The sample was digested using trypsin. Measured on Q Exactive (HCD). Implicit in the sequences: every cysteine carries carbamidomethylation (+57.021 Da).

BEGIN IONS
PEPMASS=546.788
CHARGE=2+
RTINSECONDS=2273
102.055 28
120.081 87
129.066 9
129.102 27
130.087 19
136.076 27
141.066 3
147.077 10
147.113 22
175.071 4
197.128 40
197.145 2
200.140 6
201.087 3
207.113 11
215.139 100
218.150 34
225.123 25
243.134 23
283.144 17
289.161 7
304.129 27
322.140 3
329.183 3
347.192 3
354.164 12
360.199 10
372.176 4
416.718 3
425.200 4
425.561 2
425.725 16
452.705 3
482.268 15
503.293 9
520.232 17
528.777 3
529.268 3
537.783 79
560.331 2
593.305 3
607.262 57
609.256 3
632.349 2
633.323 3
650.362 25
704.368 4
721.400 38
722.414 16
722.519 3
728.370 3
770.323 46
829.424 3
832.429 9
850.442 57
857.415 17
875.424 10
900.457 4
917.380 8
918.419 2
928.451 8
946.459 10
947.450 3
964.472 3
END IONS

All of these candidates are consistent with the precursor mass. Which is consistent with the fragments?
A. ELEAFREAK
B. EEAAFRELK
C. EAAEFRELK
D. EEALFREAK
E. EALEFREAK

Candidate A, ELEAFREAK. How many b and y ions does each candidate match? 13 for A, 3 for B, 4 for C, 8 for D and 9 for E.

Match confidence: 0.99
Interpreted peaks:
- 102.055: a1
- 120.081: Imm-F
- 129.102: y1-H2O
- 130.087: y1-NH3
- 147.113: y1
- 200.140: y2-H2O
- 201.087: int(EA)
- 215.139: a2
- 218.150: y2
- 225.123: b2-H2O
- 243.134: b2
- 329.183: y3-H2O
- 347.192: y3
- 354.164: b3-H2O
- 372.176: b3
- 416.718: y7-H2O^2
- 425.200: b4-H2O
- 425.725: y7^2
- 482.268: y8^2
- 503.293: y4
- 537.783: p-H2O^2
- 632.349: y5-H2O
- 650.362: y5
- 704.368: y6-NH3
- 721.400: y6
- 728.370: b6-H2O
- 832.429: y7-H2O
- 850.442: y7
- 857.415: b7-H2O
- 875.424: b7
- 928.451: b8-H2O
- 946.459: b8